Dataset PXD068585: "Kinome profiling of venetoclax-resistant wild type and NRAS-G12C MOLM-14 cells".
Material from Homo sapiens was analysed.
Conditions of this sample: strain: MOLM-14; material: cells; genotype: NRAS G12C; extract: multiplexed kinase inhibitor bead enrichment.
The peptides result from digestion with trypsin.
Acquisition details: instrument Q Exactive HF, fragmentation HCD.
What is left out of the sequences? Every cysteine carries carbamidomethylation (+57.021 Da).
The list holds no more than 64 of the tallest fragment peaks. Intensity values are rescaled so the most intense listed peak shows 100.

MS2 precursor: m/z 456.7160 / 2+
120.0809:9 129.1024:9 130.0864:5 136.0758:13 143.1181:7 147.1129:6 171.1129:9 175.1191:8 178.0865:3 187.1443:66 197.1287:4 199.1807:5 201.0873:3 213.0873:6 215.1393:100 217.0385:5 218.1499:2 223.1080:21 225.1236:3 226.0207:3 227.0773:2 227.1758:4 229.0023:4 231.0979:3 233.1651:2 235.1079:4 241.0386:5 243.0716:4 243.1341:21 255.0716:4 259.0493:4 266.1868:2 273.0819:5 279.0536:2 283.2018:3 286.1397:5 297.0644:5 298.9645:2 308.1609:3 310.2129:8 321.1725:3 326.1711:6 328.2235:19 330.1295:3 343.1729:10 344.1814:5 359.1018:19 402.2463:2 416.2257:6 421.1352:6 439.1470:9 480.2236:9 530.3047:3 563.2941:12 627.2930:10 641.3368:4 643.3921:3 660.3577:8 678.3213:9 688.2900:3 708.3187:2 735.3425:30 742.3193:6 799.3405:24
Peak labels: 175.1191 is y_1 +R, 480.2236 is y_4 +GM[+15.9949]T, 627.2930 is y_5 +F, 742.3193 is y_6 +D, 799.3405 is y_7 +G, 171.1129 is b_2 +IG, 286.1397 is b_3 +D, 416.2257 is y_4-CH4SO, 563.2941 is y_5-CH4SO, 678.3213 is y_6-CH4SO, 735.3425 is y_7-CH4SO, 143.1181 is a_2, 120.0809 is imm(F)
Peptide candidates:
1. IGDFGM[+15.9949]TR (0.90)
Modifications: oxidation on M6
Chemical formula: C38H61N11O13S
Precursor mass error: +0.4 ppm
Observed mass: 911.417 Da
Residues the ladder does not order: G5-T7